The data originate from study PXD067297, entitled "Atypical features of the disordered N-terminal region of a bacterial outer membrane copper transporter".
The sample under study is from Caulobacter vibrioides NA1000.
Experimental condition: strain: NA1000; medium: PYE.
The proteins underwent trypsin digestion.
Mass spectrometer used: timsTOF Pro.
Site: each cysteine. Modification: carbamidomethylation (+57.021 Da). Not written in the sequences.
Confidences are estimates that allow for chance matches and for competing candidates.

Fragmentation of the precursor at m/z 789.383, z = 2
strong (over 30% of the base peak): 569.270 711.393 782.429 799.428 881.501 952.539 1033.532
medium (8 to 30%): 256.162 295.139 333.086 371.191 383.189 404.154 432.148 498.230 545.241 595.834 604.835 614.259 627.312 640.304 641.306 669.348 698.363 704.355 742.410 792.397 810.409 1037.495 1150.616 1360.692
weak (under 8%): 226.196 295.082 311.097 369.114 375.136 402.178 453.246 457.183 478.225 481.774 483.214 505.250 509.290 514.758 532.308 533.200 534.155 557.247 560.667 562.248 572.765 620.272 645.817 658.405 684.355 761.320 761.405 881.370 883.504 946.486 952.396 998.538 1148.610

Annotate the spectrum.
y6 (742.41); y7 (799.43); y8 (946.49); y9 (1033.53); y12 (1360.69); b3 (333.09); b4 (432.15); b5 (545.24); b6-H2O (614.26); b7-H2O (761.32)

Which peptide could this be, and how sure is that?
GCDVISFGLDEIPR (0.99)

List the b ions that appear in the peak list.
b3, b4 and b5.

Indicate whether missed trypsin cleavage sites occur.
It has none.

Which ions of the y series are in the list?
y6, y7, y8, y9 and y12.

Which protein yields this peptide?
Protein NO VEIN C-terminal domain-containing protein (CCNA_01081, A0A0H3C6F8), residues 192 to 205.